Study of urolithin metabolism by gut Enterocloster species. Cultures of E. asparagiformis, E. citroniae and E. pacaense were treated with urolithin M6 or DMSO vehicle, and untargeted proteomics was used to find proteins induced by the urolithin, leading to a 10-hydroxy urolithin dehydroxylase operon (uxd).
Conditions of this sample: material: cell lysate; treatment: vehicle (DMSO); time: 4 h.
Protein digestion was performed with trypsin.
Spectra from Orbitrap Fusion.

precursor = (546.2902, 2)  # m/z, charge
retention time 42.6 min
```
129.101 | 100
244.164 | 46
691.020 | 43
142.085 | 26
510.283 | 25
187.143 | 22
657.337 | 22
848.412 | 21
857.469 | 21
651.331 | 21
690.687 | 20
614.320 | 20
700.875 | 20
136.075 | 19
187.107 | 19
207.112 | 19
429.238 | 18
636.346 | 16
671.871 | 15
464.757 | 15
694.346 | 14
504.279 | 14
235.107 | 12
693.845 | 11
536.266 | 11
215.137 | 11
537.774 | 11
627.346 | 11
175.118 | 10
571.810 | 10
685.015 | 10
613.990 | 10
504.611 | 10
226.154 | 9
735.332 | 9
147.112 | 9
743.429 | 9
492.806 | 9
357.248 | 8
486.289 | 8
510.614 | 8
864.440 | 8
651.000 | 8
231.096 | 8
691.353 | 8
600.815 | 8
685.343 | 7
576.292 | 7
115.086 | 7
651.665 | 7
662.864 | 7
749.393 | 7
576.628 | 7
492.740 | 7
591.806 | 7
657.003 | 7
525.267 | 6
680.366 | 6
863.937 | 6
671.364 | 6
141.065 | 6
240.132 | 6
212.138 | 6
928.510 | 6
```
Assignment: YANKEELPK
Match confidence: 0.99
Calculated monoisotopic mass: 1090.5659 Da | Precursor mass error: -0.0 ppm | Bond coverage: 7 of 8 | Order not fixed by the main ion series: K4-E5
Annotation:
- y1-H2O, 129.101
- immonium Y, 136.075
- y1, 147.112
- a2, 207.112
- y2-H2O, 226.154
- b2, 235.107
- y2, 244.164
- y3, 357.248
- y7++, 429.238
- y8++, 464.757
- y4, 486.289
- precursor-NH3++, 537.774
- b6, 735.332
- y6, 743.429
- b7, 848.412
- y7, 857.469
- y8, 928.510